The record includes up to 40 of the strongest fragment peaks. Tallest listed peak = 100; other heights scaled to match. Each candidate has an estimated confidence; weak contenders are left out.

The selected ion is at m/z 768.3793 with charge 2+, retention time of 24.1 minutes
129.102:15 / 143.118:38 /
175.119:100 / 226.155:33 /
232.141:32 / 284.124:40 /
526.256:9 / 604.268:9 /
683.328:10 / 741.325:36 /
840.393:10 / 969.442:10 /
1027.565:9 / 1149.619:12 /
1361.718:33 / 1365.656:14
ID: AVPGEIEVHEQDGR
P(correct): 99%
PTMs: none | Formula: C64H102N20O24 | Calculated monoisotopic mass: 1534.7376 Da | Observed mass: 1534.744 Da
Peak labels:
* 175.119 = y1+
* 284.124 = int PGE
* 143.118 = a2+
* 741.325 = y6+
* 232.141 = y2+
* 1365.656 = y12+
* 683.328 = y12++
* 969.442 = y8+
* 840.393 = y7+
* 604.268 = y5+

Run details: Species sampled: Microbacterium sp. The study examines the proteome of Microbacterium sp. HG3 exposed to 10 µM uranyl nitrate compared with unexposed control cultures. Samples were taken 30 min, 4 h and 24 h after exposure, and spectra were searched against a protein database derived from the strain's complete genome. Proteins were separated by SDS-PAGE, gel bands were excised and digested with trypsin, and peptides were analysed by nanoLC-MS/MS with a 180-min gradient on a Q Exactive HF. The sample: strain: HG3. The protein sample was treated with trypsin for digestion. Note that the instrument was Q Exactive HF.